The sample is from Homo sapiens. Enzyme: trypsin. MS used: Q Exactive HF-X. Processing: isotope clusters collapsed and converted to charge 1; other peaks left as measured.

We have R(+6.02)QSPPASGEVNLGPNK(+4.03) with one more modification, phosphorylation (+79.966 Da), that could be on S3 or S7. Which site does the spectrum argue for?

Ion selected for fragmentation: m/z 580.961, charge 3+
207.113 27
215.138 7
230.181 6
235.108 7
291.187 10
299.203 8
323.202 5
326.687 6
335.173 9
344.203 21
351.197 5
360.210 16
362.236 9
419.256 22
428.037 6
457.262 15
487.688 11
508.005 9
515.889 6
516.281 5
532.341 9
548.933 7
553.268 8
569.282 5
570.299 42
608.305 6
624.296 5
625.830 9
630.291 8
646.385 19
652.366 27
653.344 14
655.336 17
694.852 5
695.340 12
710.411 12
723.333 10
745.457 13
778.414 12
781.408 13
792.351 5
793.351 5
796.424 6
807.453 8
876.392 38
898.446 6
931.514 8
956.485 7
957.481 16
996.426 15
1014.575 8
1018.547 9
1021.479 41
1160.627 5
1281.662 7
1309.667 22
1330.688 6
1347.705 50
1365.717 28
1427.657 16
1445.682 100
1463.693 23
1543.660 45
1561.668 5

The modification resides on S3; written in full, R(+6.02)QS(+79.97)PPASGEVNLGPNK(+4.03). The observation of b6 at 723.333 and y10 at 1018.547 is consistent with S3 and inconsistent with S7.

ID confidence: 99%
Peak identities:
- 291.19: b2
- 360.21: b3-H3PO4
- 362.24: y3
- 419.26: y4
- 457.26: b4-H3PO4
- 532.34: y5
- 646.39: y6
- 695.34: a6
- 723.33: b6
- 745.46: y7
- 792.35: b7-H2O
- 898.45: b9-H3PO4
- 931.51: y9
- 996.43: b9
- 1018.55: y10
- 1281.66: b13-H3PO4